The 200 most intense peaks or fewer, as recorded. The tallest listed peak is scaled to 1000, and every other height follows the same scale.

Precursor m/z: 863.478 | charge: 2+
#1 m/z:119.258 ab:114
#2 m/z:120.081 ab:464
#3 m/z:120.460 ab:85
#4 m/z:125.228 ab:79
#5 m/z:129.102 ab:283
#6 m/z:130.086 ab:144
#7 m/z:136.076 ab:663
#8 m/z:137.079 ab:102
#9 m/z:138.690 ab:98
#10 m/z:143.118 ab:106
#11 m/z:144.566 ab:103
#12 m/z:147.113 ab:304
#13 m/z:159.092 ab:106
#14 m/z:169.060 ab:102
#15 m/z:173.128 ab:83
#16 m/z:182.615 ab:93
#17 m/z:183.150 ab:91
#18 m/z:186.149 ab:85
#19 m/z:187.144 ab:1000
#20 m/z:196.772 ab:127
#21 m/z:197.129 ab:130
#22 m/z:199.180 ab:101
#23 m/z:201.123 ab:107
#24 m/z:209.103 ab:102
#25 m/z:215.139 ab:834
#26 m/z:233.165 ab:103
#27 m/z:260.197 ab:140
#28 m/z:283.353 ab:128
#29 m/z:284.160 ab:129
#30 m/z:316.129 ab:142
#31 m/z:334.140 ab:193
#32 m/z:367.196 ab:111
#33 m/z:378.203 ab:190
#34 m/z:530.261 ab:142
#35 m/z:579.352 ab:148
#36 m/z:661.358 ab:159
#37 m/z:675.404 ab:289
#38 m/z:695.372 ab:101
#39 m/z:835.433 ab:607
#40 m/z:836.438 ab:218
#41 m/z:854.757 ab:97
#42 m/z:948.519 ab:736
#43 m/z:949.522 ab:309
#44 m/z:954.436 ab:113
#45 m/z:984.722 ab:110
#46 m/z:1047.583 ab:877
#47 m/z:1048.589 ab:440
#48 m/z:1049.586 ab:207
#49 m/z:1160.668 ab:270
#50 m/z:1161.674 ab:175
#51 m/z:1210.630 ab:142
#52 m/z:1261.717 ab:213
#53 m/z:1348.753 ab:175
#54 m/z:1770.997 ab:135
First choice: TLYSTIVLC(cam)GGSTLIK
P(correct): 99%
Modifications: carbamidomethylation on C9
Calculated monoisotopic mass: 1724.9383 Da
Explained intensity: 69%
Cleavages seen: 10 of 15
Protein: Beta-centractin (actr1b, A0A8P4K144)
Protein's organism: Dicentrarchus labrax
Residues the ladder does not order: T1-L2, G10-L14
Labelled peaks:
129.102 → y1-H2O
130.086 → y1-NH3
136.076 → imm(Y)
137.079 → imm(Y) 13C
147.113 → y1
187.144 → a2
197.129 → b2-H2O
215.139 → b2
260.197 → y2
378.203 → b3
661.358 → b6-H2O
675.404 → y7
835.433 → y8
836.438 → y8 13C
948.519 → y9
949.522 → y9 13C
1047.583 → y10
1048.589 → y10 13C
1049.586 → y10 13C2
1160.668 → y11
1161.674 → y11 13C
1261.717 → y12
1348.753 → y13

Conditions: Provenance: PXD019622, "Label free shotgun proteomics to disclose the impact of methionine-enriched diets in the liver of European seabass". In terms of species, the sample is from Dicentrarchus labrax. Experimental condition: material: liver; time: 85 days of feeding. enzyme=trypsin. For these measurements the instrument was Q Exactive.